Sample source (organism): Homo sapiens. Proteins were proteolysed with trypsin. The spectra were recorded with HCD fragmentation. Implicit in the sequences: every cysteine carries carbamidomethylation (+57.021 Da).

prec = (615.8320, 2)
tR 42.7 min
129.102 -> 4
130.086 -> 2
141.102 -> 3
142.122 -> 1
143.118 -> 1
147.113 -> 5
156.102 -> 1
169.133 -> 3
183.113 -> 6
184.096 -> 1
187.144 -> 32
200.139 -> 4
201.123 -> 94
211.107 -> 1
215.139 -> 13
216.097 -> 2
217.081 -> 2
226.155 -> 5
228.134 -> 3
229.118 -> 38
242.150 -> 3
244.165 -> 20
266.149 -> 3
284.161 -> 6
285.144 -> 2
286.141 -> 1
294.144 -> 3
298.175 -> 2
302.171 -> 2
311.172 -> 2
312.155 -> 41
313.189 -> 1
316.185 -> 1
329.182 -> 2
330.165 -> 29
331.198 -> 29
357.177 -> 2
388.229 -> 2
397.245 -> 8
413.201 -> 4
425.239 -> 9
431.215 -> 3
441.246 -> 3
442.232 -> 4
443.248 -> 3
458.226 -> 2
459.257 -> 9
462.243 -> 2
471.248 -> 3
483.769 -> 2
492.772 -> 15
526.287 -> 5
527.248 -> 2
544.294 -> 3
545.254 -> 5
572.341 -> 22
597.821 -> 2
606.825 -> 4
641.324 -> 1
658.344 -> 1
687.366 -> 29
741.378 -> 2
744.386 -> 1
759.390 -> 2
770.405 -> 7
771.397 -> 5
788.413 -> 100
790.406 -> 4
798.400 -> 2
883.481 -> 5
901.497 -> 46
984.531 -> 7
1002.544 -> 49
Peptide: N[+0.9840]LTLTDLQSPK
Estimated probability: 0.99
Other candidates: none
Molecular formula: C53H91N13O20; Monoisotopic mass: 1229.6503 Da; Protein match: 2-Hydroxyacid oxidase 2 (HAO2, Q9NYQ3); Taxon: Homo sapiens; Order not fixed by the main ion series: N1-L2
Annotated peaks:
147.11  y1
244.17  y2
331.20  y3
459.26  y4
572.34  y5
687.37  y6
788.41  y7
901.50  y8
1002.54  y9
229.12  b2
330.17  b3
443.25  b4
544.29  b5
129.10  y1-H2O
130.09  y1-NH3
226.16  y2-H2O
313.19  y3-H2O
441.25  y4-H2O
442.23  y4-NH3
770.41  y7-H2O
883.48  y8-H2O
984.53  y9-H2O
492.77  y9-H2O²⁺
211.11  b2-H2O
312.16  b3-H2O
425.24  b4-H2O
526.29  b5-H2O
201.12  a2
302.17  a3
606.83  parent-H2O²⁺
187.14  int(LT-CO)
215.14  int(LT)
216.10  int(QS)
217.08  int(TD)
242.15  int(LQ)
298.18  int(TLT-H2O)
311.17  int(LQS-H2O)
316.19  int(TLT)
329.18  int(LQS)
357.18  int(DLQ)
431.22  int(TLTD)
458.23  int(TDLQ)